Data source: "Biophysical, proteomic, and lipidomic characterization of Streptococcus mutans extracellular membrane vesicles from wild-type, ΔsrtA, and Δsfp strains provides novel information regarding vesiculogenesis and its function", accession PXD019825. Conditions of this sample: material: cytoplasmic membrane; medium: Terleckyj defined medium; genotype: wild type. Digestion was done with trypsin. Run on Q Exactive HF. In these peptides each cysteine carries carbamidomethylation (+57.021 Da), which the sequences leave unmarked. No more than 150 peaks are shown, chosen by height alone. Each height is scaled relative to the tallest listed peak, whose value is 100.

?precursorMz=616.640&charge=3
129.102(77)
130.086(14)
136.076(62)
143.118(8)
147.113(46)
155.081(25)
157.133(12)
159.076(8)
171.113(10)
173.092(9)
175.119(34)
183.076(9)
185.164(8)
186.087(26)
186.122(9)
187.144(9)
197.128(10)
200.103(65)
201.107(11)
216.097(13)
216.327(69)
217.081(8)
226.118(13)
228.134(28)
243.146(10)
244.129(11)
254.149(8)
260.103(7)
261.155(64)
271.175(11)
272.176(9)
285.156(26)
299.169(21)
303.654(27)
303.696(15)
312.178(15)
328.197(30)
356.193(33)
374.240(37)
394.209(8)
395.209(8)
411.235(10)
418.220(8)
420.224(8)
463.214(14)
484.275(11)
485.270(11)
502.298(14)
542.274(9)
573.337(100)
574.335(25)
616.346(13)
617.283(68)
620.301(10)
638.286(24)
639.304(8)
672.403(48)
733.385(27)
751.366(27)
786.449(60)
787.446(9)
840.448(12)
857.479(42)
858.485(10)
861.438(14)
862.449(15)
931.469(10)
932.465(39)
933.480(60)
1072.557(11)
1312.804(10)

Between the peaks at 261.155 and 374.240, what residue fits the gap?
The step is 113.085; leucine or isoleucine (L/I) has residue mass 113.084 and matches it.

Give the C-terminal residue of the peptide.
It is lysine (K).

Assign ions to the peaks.
147.11 [y1 +K] | 261.16 [y2 +N] | 374.24 [y3 +I] | 502.30 [y4 +Q] | 573.34 [y5 +A] | 672.40 [y6 +V] | 786.45 [y7 +N] | 857.48 [y8 +A] | 228.13 [b3 +GGL] | 285.16 [b4 +G] | 356.19 [b5 +A] | 129.10 [y1-H2O] | 130.09 [y1-NH3] | 243.15 [y2-H2O] | 244.13 [y2-NH3] | 485.27 [y4-NH3] | 328.20 [a5] | 299.17 [int. VAQ] | 574.34 [y5 isotope] | 787.45 [y7 isotope] | 858.49 [y8 isotope]

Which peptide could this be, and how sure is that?
  GGLGAMMGTSQANVAQINK (confident, 99%)

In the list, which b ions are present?
b3, b4 and b5.

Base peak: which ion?
The signal at m/z 573.337 is annotated y5: the last 5 residues (AQINK), charge 1+.

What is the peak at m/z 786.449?
m/z 786.449 corresponds to y7, i.e. the last 7 residues (NVAQINK), charge 1+.